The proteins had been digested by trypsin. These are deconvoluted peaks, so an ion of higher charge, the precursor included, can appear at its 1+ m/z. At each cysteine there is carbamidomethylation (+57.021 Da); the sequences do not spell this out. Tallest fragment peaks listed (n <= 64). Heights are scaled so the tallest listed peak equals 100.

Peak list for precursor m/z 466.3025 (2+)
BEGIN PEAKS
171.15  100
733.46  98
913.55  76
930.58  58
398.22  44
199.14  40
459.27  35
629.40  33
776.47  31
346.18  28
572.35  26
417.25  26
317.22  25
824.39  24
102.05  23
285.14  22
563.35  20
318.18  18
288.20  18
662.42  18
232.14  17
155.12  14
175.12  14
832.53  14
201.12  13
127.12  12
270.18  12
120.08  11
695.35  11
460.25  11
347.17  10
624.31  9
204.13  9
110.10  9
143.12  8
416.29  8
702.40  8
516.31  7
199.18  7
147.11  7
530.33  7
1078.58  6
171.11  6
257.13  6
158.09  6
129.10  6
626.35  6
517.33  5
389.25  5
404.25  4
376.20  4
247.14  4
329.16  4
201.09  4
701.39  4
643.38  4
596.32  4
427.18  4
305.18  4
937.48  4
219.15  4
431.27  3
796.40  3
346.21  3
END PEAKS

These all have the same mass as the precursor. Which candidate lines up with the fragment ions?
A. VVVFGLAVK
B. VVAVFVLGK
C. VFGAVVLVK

B. Ion matches (b and y): 5 for A, 11 for B and 3 for C.

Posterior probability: 99%
Explained peaks: 147.11 is y1, 204.13 is y2, 317.22 is y3, 416.29 is y4, 563.35 is y5, 662.42 is y6, 733.46 is y7, 832.53 is y8, 199.14 is b2, 270.18 is b3, 516.31 is b5, 129.10 is y1-H2O, 171.15 is a2, 318.18 is internal AVF, 346.21 is internal VFV, 417.25 is internal VAVF, 120.08 is immonium F